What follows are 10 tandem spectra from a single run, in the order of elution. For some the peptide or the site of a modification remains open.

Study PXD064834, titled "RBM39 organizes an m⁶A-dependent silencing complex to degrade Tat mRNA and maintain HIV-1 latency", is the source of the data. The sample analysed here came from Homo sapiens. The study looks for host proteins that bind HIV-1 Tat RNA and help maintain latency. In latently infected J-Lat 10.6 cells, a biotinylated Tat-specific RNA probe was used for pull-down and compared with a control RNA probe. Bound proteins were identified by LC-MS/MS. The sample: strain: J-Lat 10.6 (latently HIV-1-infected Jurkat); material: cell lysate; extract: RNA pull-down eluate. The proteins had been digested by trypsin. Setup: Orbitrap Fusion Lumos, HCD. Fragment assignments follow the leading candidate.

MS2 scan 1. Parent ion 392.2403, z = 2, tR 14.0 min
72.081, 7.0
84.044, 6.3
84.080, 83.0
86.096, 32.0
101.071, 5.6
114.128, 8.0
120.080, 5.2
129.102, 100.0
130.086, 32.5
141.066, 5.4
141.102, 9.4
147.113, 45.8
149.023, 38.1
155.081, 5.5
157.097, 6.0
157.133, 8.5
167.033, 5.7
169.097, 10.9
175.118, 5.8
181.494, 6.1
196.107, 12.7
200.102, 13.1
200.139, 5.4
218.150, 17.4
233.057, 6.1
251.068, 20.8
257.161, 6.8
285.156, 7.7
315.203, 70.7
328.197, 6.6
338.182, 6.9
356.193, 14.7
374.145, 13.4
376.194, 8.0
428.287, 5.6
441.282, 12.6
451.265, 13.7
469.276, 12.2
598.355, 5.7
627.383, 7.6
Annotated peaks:
- 147.113: y1 +K
- 218.150: y2 +A
- 315.203: y3 +P
- 428.287: y4 +I
- 627.383: y7 +GAA
- 157.097: b1 +(fo)-K
- 285.156: b3 +GA
- 356.193: b4 +A
- 469.276: b5 +I
- 130.086: y1-NH3
- 200.139: y2-H2O
- 196.107: b2-H2O
- 338.182: b4-H2O
- 451.265: b5-H2O
- 129.102: a1
- 257.161: a3
- 328.197: a4
- 441.282: a5
- 141.102: internal PA-CO
- 169.097: internal PA
- 200.102: internal GAA
- 84.080: imm K-NH3
- 86.096: imm L/I
Peptide: (fo)-KGAAIPAK
Est. probability: 0.90
PTMs: formylation on the N-terminus; Intensity explained: 77%; Residues whose order the peaks leave open: G2-A3

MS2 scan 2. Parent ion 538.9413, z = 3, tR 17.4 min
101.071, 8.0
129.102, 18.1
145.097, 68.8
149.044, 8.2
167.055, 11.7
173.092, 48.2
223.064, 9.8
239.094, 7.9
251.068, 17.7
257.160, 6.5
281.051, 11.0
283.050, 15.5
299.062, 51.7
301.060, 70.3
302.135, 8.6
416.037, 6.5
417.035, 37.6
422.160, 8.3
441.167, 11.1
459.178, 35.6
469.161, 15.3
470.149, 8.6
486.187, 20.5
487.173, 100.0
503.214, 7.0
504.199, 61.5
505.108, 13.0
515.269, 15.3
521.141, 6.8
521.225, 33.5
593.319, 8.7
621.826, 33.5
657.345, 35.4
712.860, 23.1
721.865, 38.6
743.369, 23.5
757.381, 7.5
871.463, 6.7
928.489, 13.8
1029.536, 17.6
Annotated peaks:
- 743.369: y8
- 871.463: y9 +K
- 928.489: y10 +G
- 1029.536: y11 +T
- 515.269: y11²⁺
- 593.319: y13²⁺ +GV
- 621.826: y14²⁺ +G
- 657.345: y15²⁺ +A
- 721.865: y16²⁺ +E
- 757.381: y17²⁺ +A
- 173.092: b2 +TA
- 302.135: b3 +E
- 129.102: y1-H2O
- 712.860: y16-H2O²⁺
- 145.097: a2
- 101.071: imm Q
Peptide: TAEAGGVTGKGQD(-h2o)GIGSK
Est. probability: 0.70
Alternative assignments: TAEAGGVTGKGQDGIGS(-h2o)K [0.10]

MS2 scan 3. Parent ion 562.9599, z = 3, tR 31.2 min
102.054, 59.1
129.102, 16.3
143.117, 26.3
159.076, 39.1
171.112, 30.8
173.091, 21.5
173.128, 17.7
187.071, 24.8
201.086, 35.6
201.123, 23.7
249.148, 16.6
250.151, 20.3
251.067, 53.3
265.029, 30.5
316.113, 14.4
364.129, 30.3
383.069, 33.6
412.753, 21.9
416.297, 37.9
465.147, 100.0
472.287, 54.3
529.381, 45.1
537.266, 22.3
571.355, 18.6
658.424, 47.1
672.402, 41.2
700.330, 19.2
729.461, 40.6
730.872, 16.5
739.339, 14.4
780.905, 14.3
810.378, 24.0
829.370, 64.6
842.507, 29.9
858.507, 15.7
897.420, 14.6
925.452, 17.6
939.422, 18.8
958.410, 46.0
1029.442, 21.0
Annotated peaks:
- 416.297: y3 +IRK
- 529.381: y4 +I
- 658.424: y5 +E
- 729.461: y6 +A
- 858.507: y7 +E
- 730.872: y12²⁺
- 700.330: b6
- 829.370: b7 +E
- 958.410: b8 +E
- 1029.442: b9 +A
- 129.102: y1-H2O
- 102.054: imm E
Peptide: (fo)-VVDRDSEEAEIIRK
Est. probability: 0.80

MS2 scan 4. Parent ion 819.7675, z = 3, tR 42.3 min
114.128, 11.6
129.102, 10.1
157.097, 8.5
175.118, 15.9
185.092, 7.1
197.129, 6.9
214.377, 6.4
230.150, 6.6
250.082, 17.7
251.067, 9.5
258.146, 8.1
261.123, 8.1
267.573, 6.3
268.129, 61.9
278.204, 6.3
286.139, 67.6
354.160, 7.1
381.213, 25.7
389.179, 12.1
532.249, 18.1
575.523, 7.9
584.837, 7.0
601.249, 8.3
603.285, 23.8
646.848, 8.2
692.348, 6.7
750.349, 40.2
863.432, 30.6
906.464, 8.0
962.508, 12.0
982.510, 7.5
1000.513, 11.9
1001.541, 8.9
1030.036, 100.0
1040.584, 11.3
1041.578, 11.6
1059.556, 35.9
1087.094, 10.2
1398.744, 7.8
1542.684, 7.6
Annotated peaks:
- 175.118: y1 +R
- 532.249: y5
- 603.285: y6 +A
- 750.349: y7 +F
- 863.432: y8 +I
- 962.508: y9 +V
- 1059.556: y10 +P
- 1030.036: y19²⁺
- 185.092: b2 +(fo)-GV
- 286.139: b3 +T
- 1040.584: b9
- 1398.744: b13
- 268.129: b3-H2O
- 381.213: b4-H2O
- 157.097: a2
- 258.146: a3
- 197.129: internal PV
- 261.123: internal PY
Peptide: (fo)-GVTIPYRPKPSSSPVIFAGGQDR
Est. probability: 0.80
Alternative assignments: GVT(fo)IPYRPKPSSSPVIFAGGQDR [0.05]

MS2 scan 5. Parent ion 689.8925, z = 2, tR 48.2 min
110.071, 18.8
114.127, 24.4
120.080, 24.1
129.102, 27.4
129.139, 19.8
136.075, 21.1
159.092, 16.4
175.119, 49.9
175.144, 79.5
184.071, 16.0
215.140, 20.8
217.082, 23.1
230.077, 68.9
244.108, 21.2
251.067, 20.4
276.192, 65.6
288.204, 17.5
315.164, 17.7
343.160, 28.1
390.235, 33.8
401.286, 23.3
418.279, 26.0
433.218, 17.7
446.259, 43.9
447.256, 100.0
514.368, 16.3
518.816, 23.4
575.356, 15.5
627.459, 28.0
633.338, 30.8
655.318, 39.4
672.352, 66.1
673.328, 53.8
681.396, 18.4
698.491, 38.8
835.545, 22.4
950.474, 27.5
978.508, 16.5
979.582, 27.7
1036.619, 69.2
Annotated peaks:
- 175.119: y1 +R
- 288.204: y2 +L
- 401.286: y3 +L
- 514.368: y4 +L
- 627.459: y5 +L
- 698.491: y6 +A
- 835.545: y7 +H
- 418.279: y7²⁺
- 1036.619: y10 +GGS
- 518.816: y10²⁺
- 575.356: y11²⁺ +L
- 230.077: b3 +(fo)-SGG
- 343.160: b4 +L
- 433.218: b10²⁺
- 978.508: b11 +L
- 315.164: a4
- 110.071: imm H
Peptide: (fo)-SGGLGGSHALLLLR
Est. probability: 0.85
PTMs: formylation on the N-terminus; Intensity explained: 38%; Residues whose order the peaks leave open: S1-G3, G5-S7

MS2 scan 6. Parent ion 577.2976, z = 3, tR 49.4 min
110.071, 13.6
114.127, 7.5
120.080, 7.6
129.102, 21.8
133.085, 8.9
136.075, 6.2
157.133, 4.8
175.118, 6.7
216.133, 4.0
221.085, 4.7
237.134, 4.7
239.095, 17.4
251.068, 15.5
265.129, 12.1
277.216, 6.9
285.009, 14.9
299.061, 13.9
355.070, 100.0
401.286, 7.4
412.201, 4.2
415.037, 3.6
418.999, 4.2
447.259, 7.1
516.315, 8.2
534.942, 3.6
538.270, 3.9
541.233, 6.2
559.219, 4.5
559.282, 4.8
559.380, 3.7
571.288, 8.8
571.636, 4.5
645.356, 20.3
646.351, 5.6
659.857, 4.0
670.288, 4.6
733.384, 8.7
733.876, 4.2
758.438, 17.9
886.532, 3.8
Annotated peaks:
- 175.118: y1 +R
- 401.286: y3 +LL
- 516.315: y4 +D
- 645.356: y5 +E
- 758.438: y6 +L
- 886.532: y7 +K
- 659.857: y11²⁺
- 733.384: y12²⁺ +F
- 534.942: y13³⁺ +H
- 265.129: b2 +(fo)-VH
- 412.201: b3 +F
- 541.233: b4 +E
- 670.288: b5 +E
- 237.134: a2
- 571.288: precursor-H2O³⁺
- 110.071: imm H
- 120.080: imm F
Peptide: (fo)-VHFEESSKLEDLLR
Est. probability: 0.85
PTMs: formylation on the N-terminus; Intensity explained: 34%; Residues whose order the peaks leave open: none

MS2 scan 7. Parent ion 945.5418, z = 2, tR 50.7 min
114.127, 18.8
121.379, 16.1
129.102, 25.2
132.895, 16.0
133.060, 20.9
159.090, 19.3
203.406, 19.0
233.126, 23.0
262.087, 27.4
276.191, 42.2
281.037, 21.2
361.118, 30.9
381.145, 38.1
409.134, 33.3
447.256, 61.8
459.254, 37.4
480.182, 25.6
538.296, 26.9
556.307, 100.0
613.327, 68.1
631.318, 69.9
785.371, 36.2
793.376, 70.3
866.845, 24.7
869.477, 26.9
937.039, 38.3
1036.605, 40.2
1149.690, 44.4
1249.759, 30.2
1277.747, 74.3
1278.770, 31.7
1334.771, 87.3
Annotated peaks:
- 459.254: y5
- 556.307: y6 +P
- 613.327: y7 +G
- 1036.605: b9
- 1149.690: b10 +I
- 1277.747: b11 +Q
- 1334.771: b12 +G
- 129.102: y1-H2O
- 538.296: y6-H2O
- 1249.759: a11
- 937.039: precursor-NH3²⁺
Peptide: (fo)-TVLQRPLSLIQGPPGTGK
Est. probability: 0.20
Alternative assignments: TVLQRPLS(fo)LIQGPPGTGK [0.05]

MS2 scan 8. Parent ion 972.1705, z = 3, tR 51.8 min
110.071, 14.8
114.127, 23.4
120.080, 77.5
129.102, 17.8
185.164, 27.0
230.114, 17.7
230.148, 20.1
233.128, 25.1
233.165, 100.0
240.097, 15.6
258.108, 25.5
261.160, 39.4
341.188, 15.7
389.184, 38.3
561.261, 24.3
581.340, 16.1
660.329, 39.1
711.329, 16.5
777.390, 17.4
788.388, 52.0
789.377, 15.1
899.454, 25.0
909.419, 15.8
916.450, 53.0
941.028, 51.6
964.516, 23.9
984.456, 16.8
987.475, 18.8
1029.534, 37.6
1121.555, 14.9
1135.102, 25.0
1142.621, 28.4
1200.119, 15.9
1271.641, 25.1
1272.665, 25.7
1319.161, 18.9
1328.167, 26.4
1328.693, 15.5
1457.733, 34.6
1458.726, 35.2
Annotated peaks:
- 561.261: y5
- 660.329: y6 +V
- 788.388: y7 +Q
- 916.450: y8 +Q
- 1029.534: y9 +L
- 1142.621: y10 +L
- 1271.641: y11 +E
- 1457.733: y12 +W
- 964.516: y16²⁺
- 1135.102: y19²⁺ +NQV
- 261.160: b2 +FL
- 987.475: b8
- 899.454: y15-NH3²⁺
- 1319.161: y22-NH3²⁺
- 233.165: a2
- 230.114: internal QT
- 230.148: internal TK
- 240.097: internal EQ-H2O
- 258.108: internal EQ
- 120.080: imm F
- 1458.726: y12 M+1
Peptide: FLEQQNQVLQTKWELLQQVD(-h2o)TSTR
Est. probability: 0.25

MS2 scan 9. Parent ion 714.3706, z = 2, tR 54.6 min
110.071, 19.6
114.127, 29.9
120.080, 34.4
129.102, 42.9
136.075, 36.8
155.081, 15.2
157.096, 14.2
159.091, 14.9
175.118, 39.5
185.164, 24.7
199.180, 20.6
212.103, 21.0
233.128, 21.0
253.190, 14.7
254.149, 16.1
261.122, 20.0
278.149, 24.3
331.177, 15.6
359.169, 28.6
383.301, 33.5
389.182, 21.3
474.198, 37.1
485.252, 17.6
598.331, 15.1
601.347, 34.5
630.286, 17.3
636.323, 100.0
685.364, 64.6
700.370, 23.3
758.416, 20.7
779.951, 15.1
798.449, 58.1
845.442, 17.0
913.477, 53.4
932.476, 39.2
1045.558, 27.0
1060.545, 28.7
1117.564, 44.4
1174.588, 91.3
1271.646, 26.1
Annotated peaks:
- 175.118: y1 +R
- 485.252: y3 +FY
- 598.331: y4 +L
- 685.364: y5 +S
- 798.449: y6 +I
- 913.477: y7 +D
- 1060.545: y8 +F
- 1117.564: y9 +G
- 1174.588: y10 +G
- 1271.646: y11 +P
- 636.323: y11²⁺
- 157.096: b1 +(fo)-K
- 254.149: b2 +P
- 630.286: b6
- 129.102: a1
- 155.081: internal PG
- 212.103: internal PGG
- 359.169: internal PGGF
- 474.198: internal PGGFD
- 120.080: imm F
- 136.075: imm Y
Peptide: (fo)-KPGGFDISLFYR
Est. probability: 0.65
Alternative assignments: K(fo)PGGFDISLFYR [0.25]

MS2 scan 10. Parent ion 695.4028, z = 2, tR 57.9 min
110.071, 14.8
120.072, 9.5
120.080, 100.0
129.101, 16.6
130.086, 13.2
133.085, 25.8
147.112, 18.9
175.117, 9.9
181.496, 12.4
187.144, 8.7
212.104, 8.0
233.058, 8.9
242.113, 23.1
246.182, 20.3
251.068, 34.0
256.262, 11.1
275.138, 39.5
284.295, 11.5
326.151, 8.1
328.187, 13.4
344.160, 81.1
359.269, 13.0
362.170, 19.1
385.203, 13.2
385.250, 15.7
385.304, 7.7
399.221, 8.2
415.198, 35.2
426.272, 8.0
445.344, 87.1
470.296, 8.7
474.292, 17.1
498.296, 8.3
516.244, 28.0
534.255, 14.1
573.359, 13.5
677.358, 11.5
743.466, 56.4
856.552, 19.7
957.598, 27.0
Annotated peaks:
- 147.112: y1 +K
- 246.182: y2 +V
- 359.269: y3 +I
- 474.292: y4 +D
- 573.359: y5 +V
- 743.466: y7 +GL
- 856.552: y8 +L
- 957.598: y9 +T
- 275.138: b2 +(fo)-VF
- 362.170: b3 +S
- 534.255: b5 +AT
- 129.101: y1-H2O
- 130.086: y1-NH3
- 470.296: y9-H2O²⁺
- 344.160: b3-H2O
- 415.198: b4-H2O
- 516.244: b5-H2O
- 328.187: internal LVD
- 120.080: imm F
Peptide: (fo)-VFSATLGLVDIVK
Est. probability: 0.90
PTMs: formylation on the N-terminus; Intensity explained: 62%; Residues whose order the peaks leave open: V1-F2, G7-L8